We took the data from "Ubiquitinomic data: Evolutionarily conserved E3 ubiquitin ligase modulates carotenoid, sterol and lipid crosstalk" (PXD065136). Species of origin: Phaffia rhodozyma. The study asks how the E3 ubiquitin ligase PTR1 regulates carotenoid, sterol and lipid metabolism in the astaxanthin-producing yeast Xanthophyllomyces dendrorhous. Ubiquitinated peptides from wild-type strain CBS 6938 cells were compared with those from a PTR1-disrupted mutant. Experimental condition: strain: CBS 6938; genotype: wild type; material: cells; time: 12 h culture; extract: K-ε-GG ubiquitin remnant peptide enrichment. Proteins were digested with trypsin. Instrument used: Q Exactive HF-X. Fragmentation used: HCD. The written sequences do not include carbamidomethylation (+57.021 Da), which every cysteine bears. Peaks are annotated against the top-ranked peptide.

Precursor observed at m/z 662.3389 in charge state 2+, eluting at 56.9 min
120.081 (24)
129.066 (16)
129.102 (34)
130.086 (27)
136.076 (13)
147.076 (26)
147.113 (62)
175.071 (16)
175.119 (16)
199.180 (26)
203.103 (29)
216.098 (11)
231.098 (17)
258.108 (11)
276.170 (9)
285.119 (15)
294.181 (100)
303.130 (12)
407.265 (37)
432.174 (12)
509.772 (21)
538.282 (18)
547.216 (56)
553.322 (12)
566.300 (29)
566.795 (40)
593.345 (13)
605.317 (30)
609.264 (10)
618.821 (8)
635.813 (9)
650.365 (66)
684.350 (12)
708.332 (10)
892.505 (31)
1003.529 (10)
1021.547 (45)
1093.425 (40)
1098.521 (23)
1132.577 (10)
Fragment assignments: 147.113 is y1; 294.181 is y2; 407.265 is y3; 593.345 is y4; 650.365 is y5; 892.505 is y6; 1021.547 is y7; 618.821 is y9²⁺; 175.071 is b2; 303.130 is b3; 432.174 is b4; 129.102 is y1-H2O; 130.086 is y1-NH3; 276.170 is y2-H2O; 1003.529 is y7-H2O; 1132.577 is y8-NH3; 566.300 is y8-H2O²⁺; 566.795 is y8-NH3²⁺; 285.119 is b3-H2O; 147.076 is a2; 216.098 is SQ internal; 258.108 is QE internal; 120.081 is immonium F
Peptide: SSQEK[+114.0429]GWLFK
Chance of being right: 99%
Close rivals: none close
Mods: a diglycine remnant of ubiquitin on K5; Theoretical neutral mass: 1322.6619 Da; Matched intensity: 65%; Bonds covered: 9 of 9; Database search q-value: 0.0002; Protein: Glycine cleavage system H protein (A0A0F7SWC3); Location: 124-133; Species: Phaffia rhodozyma; Neutral mass: 1322.663 Da